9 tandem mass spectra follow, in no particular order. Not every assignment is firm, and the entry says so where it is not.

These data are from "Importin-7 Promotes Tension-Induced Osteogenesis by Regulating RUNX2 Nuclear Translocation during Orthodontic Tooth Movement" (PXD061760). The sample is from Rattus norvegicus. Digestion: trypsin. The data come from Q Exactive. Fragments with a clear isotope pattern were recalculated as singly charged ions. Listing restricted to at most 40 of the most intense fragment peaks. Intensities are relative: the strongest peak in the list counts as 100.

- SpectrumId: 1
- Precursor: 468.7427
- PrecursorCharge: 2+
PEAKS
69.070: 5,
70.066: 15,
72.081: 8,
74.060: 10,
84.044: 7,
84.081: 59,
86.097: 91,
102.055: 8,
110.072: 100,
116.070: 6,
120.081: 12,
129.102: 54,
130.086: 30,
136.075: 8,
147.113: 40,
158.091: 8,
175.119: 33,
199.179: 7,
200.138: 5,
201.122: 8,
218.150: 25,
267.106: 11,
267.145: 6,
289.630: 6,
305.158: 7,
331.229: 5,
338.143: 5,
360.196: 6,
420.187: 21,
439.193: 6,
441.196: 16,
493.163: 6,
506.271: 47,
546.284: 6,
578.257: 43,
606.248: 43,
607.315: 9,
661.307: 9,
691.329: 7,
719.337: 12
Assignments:
147.113: y1 +K
218.150: y2 +A
331.229: y3 +L
267.106: b2 +HE
493.163: b4 +D[Dehydrated]E
606.248: b5 +L
719.337: b6 +L
129.102: y1-18
130.086: y1-17
200.138: y2-18
201.122: y2-17
578.257: a5
84.044: imm. E-18
84.081: imm. K-17
86.097: imm. L/I
102.055: imm. E
110.072: imm. H
Match: HED[Dehydrated]ELLAK
How sure: 70%
Other candidates: HEDE[Dehydrated]LLAK (20%)
These differ only in where the modification sits.

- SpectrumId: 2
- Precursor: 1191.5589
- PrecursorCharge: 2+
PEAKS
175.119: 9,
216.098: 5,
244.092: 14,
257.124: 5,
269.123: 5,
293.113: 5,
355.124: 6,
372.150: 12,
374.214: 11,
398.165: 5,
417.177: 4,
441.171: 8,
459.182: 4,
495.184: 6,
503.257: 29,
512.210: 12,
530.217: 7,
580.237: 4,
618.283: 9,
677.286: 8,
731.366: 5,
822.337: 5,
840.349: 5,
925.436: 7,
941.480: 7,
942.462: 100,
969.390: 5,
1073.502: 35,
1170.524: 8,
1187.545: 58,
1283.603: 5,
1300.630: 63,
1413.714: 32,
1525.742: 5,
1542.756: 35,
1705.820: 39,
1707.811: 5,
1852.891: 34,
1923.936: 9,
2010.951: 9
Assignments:
175.119: y1 +R
1187.545: y9
1170.524: y9-17
Match: VSFC[Carbamidomethyl]APDRNFDRAFSYIC[Carbamidomethyl]R selected as M+1
How sure: 55%
Other candidates: QENKQFENEYAAARQEAEAR (15%); anything else (30%)
Another sequence also explains some of the peaks.

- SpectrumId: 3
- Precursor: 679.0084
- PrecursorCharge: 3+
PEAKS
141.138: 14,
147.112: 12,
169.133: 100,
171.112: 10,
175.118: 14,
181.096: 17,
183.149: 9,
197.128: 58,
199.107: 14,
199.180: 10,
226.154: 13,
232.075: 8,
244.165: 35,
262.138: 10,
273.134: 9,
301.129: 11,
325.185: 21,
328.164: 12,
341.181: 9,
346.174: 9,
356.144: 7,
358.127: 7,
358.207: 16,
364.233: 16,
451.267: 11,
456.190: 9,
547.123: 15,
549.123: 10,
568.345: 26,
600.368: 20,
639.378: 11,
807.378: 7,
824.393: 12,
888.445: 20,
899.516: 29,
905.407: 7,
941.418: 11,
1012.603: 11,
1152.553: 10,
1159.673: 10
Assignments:
147.112: y1 +K
199.107: y3(2+) +LD[Cation:Na]
888.445: y8
1152.553: y10 +TY
364.233: b3 +LLH
199.180: a2
Match: LLHYAGEVTYSVTGFLDK with a sodium ion in place of a proton (+21.982 Da); the site is not settled
How sure: 40%
Other candidates: anything else (60%)

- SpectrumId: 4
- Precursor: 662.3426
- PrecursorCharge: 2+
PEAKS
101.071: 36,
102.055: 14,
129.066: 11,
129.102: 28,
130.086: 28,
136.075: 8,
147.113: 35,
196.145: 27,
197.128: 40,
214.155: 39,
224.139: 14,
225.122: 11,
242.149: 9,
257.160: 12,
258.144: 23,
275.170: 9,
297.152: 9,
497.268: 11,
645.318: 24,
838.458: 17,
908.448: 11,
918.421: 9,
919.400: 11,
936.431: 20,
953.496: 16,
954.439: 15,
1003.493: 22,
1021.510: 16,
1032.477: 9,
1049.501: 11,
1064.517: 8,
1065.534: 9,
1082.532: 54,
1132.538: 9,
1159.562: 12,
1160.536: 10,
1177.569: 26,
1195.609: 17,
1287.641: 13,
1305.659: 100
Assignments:
147.113: y1 +K
275.170: y2 +Q
838.458: y7
953.496: y8 +D
1082.532: y9 +E
1195.609: y10 +L
242.149: b2 +QL
936.431: b8
1049.501: b9 +L
1177.569: b10 +Q
129.102: y1-18
130.086: y1-17
257.160: y2-18
258.144: y2-17
1064.517: y9-18
224.139: b2-18
225.122: b2-17
918.421: b8-18
919.400: b8-17
1032.477: b9-17
1159.562: b10-18
1160.536: b10-17
101.071: a1
214.155: a2
1021.510: a9
102.055: imm. E
Match: QLEDELVSLQK and a sodium ion in place of a proton (+21.982 Da), position not fixed by the fragments
How sure: 90%

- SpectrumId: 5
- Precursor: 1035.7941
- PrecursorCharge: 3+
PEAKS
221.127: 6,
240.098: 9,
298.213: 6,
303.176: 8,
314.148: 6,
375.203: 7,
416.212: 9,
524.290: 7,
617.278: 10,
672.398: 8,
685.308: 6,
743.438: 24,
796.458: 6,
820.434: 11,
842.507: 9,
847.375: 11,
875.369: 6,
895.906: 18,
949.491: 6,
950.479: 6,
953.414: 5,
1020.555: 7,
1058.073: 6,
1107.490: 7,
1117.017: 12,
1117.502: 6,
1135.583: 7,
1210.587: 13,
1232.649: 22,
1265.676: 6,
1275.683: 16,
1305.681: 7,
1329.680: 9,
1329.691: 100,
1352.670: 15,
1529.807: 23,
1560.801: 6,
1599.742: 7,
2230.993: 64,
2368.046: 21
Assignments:
820.434: y6
949.491: y7 +E
1210.587: y9 +NF
1352.670: y11 +AA
953.414: y16(2+)
2230.993: y19 +PVE
2368.046: y20 +H
875.369: b7
1107.490: y19-17(2+)
221.127: a2
847.375: a7
Match: FTLDC[Carbamidomethyl]THPVEDGIMDAANFEQFLQER plus a sodium ion in place of a proton (+21.982 Da), site not determined
How sure: 40%
Other candidates: anything else (60%)

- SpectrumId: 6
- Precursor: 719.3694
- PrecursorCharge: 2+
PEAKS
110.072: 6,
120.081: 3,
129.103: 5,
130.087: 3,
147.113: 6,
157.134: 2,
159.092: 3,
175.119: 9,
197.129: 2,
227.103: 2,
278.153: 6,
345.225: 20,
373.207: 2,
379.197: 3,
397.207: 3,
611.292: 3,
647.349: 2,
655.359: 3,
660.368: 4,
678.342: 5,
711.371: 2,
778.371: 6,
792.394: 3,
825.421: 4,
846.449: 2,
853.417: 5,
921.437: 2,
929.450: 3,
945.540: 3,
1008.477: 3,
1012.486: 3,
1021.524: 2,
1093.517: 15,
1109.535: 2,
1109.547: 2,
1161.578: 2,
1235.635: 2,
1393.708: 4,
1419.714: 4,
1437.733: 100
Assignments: no ion series assigned
Match: not identified

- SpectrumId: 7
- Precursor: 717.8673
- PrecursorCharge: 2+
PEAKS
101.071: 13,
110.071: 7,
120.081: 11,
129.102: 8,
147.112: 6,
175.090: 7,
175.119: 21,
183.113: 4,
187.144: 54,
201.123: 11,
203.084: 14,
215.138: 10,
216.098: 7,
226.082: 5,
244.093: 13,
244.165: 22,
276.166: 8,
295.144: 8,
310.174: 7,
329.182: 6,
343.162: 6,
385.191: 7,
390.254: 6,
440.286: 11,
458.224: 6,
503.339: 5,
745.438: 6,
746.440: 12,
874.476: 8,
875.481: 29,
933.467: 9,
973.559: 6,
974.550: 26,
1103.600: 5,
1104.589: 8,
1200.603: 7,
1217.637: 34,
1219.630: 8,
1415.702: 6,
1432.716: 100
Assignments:
147.112: y1 +K
244.165: y2 +P
440.286: y4 +PV
933.467: y9
203.084: b2 +MA
129.102: y1-18
385.191: b4-18
175.090: a2
Match: MAVTVTYGGDPVPK
How sure: 90%

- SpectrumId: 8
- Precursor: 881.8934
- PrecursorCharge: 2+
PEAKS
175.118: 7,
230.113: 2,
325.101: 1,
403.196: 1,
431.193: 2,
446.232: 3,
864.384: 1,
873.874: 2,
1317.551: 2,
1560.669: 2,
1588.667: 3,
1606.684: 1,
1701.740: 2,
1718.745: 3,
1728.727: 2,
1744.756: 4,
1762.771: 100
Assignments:
175.118: y1 +R
446.232: y4 +AAE
1317.551: b11
1588.667: b14 +AAE
1560.669: a14
1762.771: p
Match: GYGFVHFETQEAAER with a sodium ion in place of a proton (+21.982 Da); the site is not settled
How sure: 40%
Other candidates: anything else (60%)

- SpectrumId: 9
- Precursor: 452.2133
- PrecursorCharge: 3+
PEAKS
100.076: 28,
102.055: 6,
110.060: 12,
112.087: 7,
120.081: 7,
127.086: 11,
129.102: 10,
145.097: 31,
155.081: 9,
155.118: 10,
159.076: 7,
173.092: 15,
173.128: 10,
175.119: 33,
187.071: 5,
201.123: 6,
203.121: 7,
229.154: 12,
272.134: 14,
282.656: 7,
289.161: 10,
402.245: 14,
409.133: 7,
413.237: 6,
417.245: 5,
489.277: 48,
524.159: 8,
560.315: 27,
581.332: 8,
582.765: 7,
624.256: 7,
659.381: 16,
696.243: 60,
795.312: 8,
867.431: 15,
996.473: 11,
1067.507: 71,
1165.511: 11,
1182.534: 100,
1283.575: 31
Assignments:
175.119: y1 +R
289.161: y2 +N
402.245: y3 +L
489.277: y4 +S
560.315: y5 +A
659.381: y6 +V
996.473: y9 +E[Cation:Na]AD
1067.507: y10 +A
1182.534: y11 +D
1283.575: y12 +T
173.092: b2 +AT
696.243: b7
795.312: b8 +V
272.134: y2-17
1165.511: y11-17
582.765: y11-18(2+)
155.081: b2-18
145.097: a2
159.076: int AS
173.128: int SL-28
187.071: int DA
201.123: int SL
409.133: int DAE[Cation:Na]A
112.087: imm. R-17
Match: ATDAEADVASLNR + a sodium ion in place of a proton (+21.982 Da) (site open)
How sure: 90%